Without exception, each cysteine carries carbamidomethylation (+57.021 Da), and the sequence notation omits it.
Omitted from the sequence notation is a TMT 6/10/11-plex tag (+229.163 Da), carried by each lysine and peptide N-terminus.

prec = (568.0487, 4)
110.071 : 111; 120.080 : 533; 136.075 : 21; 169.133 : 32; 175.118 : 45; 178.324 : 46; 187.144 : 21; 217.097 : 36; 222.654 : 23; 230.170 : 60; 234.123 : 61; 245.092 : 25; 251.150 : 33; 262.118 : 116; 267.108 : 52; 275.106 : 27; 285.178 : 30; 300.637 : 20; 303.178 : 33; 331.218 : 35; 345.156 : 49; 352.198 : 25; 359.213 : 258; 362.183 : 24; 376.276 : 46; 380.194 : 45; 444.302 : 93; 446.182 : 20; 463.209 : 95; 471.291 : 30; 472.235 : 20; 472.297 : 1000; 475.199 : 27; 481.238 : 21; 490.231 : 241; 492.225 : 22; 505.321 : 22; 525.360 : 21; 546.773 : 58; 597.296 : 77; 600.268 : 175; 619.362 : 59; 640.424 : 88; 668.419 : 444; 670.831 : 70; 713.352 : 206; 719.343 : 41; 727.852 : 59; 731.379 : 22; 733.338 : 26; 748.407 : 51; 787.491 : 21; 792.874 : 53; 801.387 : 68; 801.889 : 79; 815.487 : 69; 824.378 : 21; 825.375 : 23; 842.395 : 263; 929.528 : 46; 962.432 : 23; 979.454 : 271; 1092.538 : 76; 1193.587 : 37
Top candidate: EIPVFNFTIHEIHCQR
Est. probability: 0.99
Alternatives: none
Chemical formula: C100[13C]4H158N27[15N]O27S; Mass error: -0.9 ppm; Intensity explained: 89%; Backbone bonds with an ion: 14 of 15; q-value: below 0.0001; Protein: TRAF-type zinc finger domain-containing protein 1 (TRAFD1, O14545); Organism: Homo sapiens; Observed mass: 2268.166 Da
Fragment matches: y1 (175.118), y2 (303.178), y3 (463.209), y4 (600.268), y4++ (300.637), y5 (713.352), y6 (842.395), y7 (979.454), y7++ (490.231), y8 (1092.538), y8++ (546.773), y9 (1193.587), y9++ (597.296), y10++ (670.831), y11++ (727.852), y12++ (801.387), b1 (359.213), b2 (472.297), b4 (668.419), b5 (815.487), b6 (929.528), y3-NH3 (446.182), y6-H2O (824.378), y6-NH3 (825.375), y7-NH3 (962.432), y11-NH3++ (719.343), y12-NH3++ (792.874), a1 (331.218), a2 (444.302), a4 (640.424), a5 (787.491), internal-FN-CO (234.123), internal-IH (251.150), internal-FN (262.118), internal-HE (267.108), internal-TIH (352.198), internal-IHE-H2O (362.183), internal-IHE (380.194), internal-TIHE (481.238), imm. H (110.071), imm. F (120.080), intact tag (230.170), y12++ 13C (801.889)

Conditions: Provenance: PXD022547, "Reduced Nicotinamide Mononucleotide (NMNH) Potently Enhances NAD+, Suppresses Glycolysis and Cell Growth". Source species: Homo sapiens. The peptides result from digestion with trypsin. Instrument and fragmentation method: Orbitrap Fusion Lumos, HCD.